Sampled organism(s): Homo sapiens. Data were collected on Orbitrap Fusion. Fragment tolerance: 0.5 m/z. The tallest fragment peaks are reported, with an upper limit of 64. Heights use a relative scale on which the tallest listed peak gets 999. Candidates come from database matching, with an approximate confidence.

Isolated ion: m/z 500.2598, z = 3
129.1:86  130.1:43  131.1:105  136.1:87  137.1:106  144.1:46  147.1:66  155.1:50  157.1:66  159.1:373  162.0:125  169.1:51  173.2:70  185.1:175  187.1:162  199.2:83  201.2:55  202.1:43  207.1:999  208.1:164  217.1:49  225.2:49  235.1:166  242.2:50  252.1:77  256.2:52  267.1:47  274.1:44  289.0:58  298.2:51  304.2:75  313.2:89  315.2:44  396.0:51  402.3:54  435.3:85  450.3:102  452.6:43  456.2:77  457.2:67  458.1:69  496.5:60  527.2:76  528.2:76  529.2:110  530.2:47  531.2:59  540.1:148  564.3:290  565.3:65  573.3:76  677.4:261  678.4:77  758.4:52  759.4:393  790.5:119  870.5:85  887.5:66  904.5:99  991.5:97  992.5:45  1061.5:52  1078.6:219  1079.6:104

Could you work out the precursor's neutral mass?
1497.758 Da, which is the difference m/z − 1.00728 multiplied by 3.

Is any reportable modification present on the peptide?
Yep: a heavy SILAC label on R13.

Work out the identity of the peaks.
{"185.1": "y1 +R[Label:13C(6)15N(4)]", "313.2": "y2 +Q", "157.1": "y2++", "450.3": "y3 +H", "564.3": "y4 +N", "677.4": "y5 +I", "790.5": "y6 +L", "904.5": "y7 +N", "991.5": "y8 +S", "496.5": "y8++", "1078.6": "y9 +S", "540.1": "y9++", "235.1": "b2 +SF", "298.2": "b6++", "887.5": "y7-NH3", "1061.5": "y9-NH3", "217.1": "b2-H2O", "304.2": "b3-H2O", "207.1": "a2", "565.3": "y4 M+1", "678.4": "y5 M+1", "992.5": "y8 M+1", "1079.6": "y9 M+1"}

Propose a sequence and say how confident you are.
SFSVSSNLINHQR[Label:13C(6)15N(4)] (99%)